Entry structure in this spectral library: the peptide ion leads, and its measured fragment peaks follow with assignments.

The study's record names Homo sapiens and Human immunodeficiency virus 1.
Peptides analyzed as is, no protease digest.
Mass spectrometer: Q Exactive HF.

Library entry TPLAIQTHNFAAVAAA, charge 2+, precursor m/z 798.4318
1265.662: 100 <b12>
129.102: 81
1194.623: 74 <b11>
120.081: 62 <immonium F>
136.076: 52
633.336: 50 <b12²⁺>
219.113: 49 <internal-FA>
214.465: 48
133.086: 42
143.082: 40 <y2-H2O>
110.071: 35 <immonium H>
171.113: 32 <a2>
161.092: 31 <y2>
383.229: 30 <b4>
624.329: 30 <b12-H2O²⁺>
242.150: 28 <internal-IQ>
409.691: 24
562.297: 22 <b10²⁺>
115.087: 21
166.086: 21
312.192: 20 <b3>
976.516: 20 <b9>
211.144: 20 <internal-PL>
282.181: 20 <internal-PLA>
183.149: 19 <internal-PL-CO>
1164.614: 19
235.108: 19
122.081: 19
409.713: 17
1180.572: 16
197.128: 15
143.118: 15
191.118: 15 <internal-FA-CO>
232.129: 15 <y3>
367.139: 14
397.208: 13
177.112: 13
201.123: 13
355.234: 13 <a4>
589.310: 12 <b11-NH3²⁺>
P(correct): 0.99

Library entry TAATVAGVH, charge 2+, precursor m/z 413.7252
115.086: 100
143.082: 54
684.258: 36
145.097: 33 <a2>
173.092: 28 <b2>
156.077: 17 <y1>
86.097: 11
110.071: 8 <immonium H>
383.204: 8 <y4>
74.060: 8 <a1>
139.123: 8
654.356: 6 <y7>
84.081: 6
72.081: 6 <immonium V>
639.237: 5
201.123: 5
482.272: 5 <y5>
526.244: 4
244.129: 4 <b3>
583.319: 4 <y6>
312.166: 4 <y3>
129.102: 4
571.175: 4
354.853: 4
636.346: 4 <y7-H2O>
136.076: 3
656.263: 3
509.283: 3
336.843: 3
755.297: 3
556.200: 3
428.251: 2
292.141: 2
462.246: 2
481.277: 2
104.071: 2
405.224: 2
382.209: 2
327.166: 2 <b4-H2O>
120.081: 2
P(correct): 0.99